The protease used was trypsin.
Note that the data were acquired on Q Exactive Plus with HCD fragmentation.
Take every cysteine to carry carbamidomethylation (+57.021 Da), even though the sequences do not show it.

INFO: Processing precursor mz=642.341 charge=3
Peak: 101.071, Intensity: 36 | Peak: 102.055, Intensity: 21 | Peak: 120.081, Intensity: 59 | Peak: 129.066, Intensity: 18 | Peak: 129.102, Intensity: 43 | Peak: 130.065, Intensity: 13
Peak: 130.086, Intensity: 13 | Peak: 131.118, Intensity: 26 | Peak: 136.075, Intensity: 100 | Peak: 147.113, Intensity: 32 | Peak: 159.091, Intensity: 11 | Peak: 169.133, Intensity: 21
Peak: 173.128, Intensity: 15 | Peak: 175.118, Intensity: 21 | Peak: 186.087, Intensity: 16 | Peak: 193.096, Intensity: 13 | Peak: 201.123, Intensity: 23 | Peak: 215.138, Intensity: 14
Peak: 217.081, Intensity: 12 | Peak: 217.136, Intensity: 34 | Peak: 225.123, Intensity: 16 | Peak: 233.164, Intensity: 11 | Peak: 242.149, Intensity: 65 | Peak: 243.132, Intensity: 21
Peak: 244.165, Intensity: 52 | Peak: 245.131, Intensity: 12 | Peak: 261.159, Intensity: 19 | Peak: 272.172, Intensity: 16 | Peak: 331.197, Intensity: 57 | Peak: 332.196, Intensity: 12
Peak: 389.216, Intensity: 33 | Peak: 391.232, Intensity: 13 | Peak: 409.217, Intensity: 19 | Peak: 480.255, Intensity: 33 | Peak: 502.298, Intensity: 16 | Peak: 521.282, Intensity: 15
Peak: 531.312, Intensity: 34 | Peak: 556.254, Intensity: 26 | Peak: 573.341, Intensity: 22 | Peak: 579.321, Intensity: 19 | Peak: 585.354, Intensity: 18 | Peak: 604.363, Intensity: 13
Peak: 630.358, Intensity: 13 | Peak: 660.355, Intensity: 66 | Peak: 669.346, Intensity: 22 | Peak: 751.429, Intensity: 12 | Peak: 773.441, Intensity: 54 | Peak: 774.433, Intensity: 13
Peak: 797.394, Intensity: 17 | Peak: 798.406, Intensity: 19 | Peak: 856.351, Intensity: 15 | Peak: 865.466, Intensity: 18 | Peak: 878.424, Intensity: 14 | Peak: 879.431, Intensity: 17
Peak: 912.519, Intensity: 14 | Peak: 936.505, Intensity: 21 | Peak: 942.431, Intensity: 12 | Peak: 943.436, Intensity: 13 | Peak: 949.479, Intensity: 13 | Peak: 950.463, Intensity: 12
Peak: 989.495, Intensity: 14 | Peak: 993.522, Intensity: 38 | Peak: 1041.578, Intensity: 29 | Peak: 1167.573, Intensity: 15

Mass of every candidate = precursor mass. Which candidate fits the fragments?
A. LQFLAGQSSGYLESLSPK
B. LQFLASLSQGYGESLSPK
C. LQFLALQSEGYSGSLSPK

Chosen: A (LQFLAGQSSGYLESLSPK).

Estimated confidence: confident, 99%
Fragment matches: y1 147.113, y2 244.165, y3 331.197, y5 531.312, y6 660.355, y7 773.441, y8 936.505, y9 993.522, y11 1167.573, b2 242.149, b3 389.216, b4 502.298, b5 573.341, b6 630.358, b10 989.495, y1-H2O 129.102, y1-NH3 130.086, b2-NH3 225.123, AG internal 129.066, SL-CO internal 173.128, GQ internal 186.087, SL internal 201.123, LE-CO internal 215.138, ES internal 217.081, FL-CO internal 233.164, LE internal 243.132, FL internal 261.159, FLA internal 332.196, imm Q 101.071, imm E 102.055, imm F 120.081, imm Y 136.075